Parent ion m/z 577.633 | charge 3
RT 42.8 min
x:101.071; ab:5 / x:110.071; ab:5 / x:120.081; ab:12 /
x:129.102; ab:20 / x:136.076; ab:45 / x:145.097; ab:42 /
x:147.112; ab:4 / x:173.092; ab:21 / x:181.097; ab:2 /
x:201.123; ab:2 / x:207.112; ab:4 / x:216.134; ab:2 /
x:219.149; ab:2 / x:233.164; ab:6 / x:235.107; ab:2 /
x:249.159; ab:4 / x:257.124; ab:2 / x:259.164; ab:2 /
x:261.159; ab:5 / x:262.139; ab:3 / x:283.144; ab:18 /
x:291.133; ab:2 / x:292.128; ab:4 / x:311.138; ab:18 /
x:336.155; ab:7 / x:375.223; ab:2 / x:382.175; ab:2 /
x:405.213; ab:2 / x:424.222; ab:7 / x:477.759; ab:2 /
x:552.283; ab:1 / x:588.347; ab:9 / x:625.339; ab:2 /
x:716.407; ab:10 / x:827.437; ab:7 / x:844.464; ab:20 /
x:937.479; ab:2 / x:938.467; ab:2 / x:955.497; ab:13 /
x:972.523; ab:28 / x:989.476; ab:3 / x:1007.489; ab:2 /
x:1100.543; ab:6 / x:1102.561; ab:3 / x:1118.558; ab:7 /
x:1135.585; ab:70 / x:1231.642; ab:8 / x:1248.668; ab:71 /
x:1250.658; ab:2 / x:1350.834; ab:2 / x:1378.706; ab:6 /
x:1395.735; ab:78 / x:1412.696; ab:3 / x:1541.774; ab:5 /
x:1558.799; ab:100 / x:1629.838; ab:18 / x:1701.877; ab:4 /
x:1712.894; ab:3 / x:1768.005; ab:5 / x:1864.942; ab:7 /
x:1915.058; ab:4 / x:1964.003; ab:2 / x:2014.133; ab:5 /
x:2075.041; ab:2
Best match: TAYFLYQQQGRLDK - 99%
Formula: C79H119N21O23 | Calculated mass: 1729.8788 Da | Bonds covered: 12 of 13 | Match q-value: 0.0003 | Measured neutral mass: 1729.877 Da | Residues whose order the peaks leave open: G10-R11
Fragment annotation: y12+ = 1558.799, y11+ = 1395.735, y10+ = 1248.668, y9+ = 1135.585, Y immonium = 136.076, a2+ = 145.097, y8+ = 972.523, b2+ = 173.092, y1-H2O+ = 129.102, y7+ = 844.464, y13+ = 1629.838, int YF-CO = 283.144, int YF = 311.138, y8-NH3+ = 955.497, F immonium = 120.081, y6+ = 716.407, y5+ = 588.347, y10-NH3+ = 1231.642, b3+ = 336.155, int YFL = 424.222, y9-NH3+ = 1118.558, y7-NH3+ = 827.437, y11-NH3+ = 1378.706, int FL-CO = 233.164, Q immonium = 101.071, y12-NH3+ = 1541.774, int FL = 261.159, y1+ = 147.112, int AY-CO = 207.112, int YQ = 292.128, y2+ = 262.139, int QQ = 257.124, int AYF = 382.175, y3+ = 375.223, y8-H2O++ = 477.759, int AY = 235.107, int LYQ = 405.213, int FLYQ = 552.283

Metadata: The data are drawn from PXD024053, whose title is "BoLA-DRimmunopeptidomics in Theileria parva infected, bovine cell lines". Source species: Bos taurus. The experiment did not involve protease digestion of the sample.